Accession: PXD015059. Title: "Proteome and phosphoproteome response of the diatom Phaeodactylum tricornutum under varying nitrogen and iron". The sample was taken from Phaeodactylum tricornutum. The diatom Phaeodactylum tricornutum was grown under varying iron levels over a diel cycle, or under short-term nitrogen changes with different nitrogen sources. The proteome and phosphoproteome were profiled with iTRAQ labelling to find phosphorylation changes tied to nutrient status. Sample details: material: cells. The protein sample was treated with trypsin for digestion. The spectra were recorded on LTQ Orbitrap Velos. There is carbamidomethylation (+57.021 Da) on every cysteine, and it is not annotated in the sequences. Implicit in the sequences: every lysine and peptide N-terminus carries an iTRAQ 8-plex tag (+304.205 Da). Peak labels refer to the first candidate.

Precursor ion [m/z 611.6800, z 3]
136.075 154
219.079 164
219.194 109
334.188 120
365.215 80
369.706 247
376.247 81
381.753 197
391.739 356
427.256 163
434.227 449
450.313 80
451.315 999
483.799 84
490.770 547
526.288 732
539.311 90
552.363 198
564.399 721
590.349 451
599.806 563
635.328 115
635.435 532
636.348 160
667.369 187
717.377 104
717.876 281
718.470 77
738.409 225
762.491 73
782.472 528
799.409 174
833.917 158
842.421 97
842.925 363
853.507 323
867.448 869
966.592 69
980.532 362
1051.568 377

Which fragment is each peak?
451.315: y1 | 867.448: b5 | 564.399: y2 | 635.435: y3 | 782.472: y4 | 590.349: precursor-CH4SO 3+ | 1051.568: b7 | 980.532: b6 | 391.739: y4 2+ | 853.507: y5 | 738.409: b4 | 667.369: b3 | 219.079: int(AM(ox)) | 427.256: y5 2+ | 136.075: immonium Y | 539.311: b2 | 483.799: y6 2+ | 376.247: b1 | 718.470: y4-CH4SO | 966.592: y6

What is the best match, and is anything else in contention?
AYQAELAM(ox)ALK
Conf.: 99%

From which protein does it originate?
Heat shock protein Hsp70 (HSP70F, B7GE61), residues 603 to 613.

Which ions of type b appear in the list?
b1, b2, b3, b4, b5, b6 and b7.